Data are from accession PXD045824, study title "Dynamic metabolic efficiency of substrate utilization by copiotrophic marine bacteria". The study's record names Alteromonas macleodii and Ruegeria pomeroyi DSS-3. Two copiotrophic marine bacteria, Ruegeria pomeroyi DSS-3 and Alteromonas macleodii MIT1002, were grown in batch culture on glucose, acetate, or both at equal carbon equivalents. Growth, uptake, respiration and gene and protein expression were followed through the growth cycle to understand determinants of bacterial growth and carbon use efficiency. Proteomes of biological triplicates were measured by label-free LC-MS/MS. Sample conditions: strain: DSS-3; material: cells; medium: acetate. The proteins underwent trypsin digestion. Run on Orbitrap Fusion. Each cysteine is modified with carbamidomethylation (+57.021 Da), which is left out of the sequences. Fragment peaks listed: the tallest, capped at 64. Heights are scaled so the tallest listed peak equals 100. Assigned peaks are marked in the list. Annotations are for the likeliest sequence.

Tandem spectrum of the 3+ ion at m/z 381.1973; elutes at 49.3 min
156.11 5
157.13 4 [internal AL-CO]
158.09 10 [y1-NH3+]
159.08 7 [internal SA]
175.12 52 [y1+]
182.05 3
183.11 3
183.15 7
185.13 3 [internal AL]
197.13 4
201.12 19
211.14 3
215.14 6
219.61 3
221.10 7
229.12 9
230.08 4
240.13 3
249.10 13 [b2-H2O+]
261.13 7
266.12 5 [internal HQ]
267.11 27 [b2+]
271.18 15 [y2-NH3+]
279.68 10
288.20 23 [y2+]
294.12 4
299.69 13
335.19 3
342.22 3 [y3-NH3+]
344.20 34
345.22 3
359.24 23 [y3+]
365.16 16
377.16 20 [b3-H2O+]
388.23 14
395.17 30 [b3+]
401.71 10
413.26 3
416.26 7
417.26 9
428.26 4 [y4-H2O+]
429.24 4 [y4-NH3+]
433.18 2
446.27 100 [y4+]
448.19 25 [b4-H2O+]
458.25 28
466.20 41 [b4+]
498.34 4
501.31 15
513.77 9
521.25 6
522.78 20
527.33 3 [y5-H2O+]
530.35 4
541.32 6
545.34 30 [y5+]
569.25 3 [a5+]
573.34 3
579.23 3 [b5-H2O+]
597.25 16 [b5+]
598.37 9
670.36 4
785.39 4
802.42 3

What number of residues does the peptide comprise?
Number of residues: 10.

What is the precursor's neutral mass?
In daltons, 1140.570, from (m/z − 1.00728) × 3.

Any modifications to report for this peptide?
Nope.

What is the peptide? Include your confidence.
EHQAMVSALR
Assignment confidence: confident, 99%

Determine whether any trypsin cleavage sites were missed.
Missed cleavages: none.

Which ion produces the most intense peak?
The m/z 446.27 peak is y4+, meaning the last 4 residues (SALR), charge 1+.

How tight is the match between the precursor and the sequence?
Taking 381.1976 as the calculated m/z, the error equals -0.8 ppm.